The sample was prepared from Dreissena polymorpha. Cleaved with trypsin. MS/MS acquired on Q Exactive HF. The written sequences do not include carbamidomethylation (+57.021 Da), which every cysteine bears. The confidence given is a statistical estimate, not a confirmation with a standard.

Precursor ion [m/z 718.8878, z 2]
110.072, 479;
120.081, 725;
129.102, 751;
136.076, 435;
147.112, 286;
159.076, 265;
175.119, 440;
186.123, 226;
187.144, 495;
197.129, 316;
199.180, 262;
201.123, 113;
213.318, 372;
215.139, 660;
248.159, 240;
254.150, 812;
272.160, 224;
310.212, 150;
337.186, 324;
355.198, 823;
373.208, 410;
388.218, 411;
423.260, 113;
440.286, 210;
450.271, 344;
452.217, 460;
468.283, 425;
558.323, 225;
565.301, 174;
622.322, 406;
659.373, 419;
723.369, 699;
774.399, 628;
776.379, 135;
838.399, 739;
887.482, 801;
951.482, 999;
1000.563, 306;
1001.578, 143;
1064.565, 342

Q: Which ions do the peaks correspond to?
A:
129.10,y1-H2O
147.11,y1
159.08,b2
187.14,internal-TL-CO
197.13,internal-TL-H2O
215.14,internal-TL
248.16,y2
254.15,b3-H2O
272.16,b3
355.20,b4-H2O
373.21,b4
388.22,y4-CH4SO
452.22,y4
468.28,b5-H2O
558.32,y6-CH4SO
565.30,y5
622.32,y6
659.37,y7-CH4SO
723.37,y7
774.40,y8-CH4SO
838.40,y8
887.48,y9-CH4SO
951.48,y9
1000.56,y10-CH4SO
1064.57,y10

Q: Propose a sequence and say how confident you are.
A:
1) GTLTLIDTGIGM[+15.9949]TK | 99%

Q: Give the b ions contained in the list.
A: b2, b3 and b4.

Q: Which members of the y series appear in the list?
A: y1, y2, y4, y5, y6, y7, y8, y9 and y10.

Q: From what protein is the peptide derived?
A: Histidine kinase/HSP90-like ATPase domain-containing protein (DPMN_094843, A0A9D4L5F0), residues 81 to 94 (other genes whose proteins hold it: 1).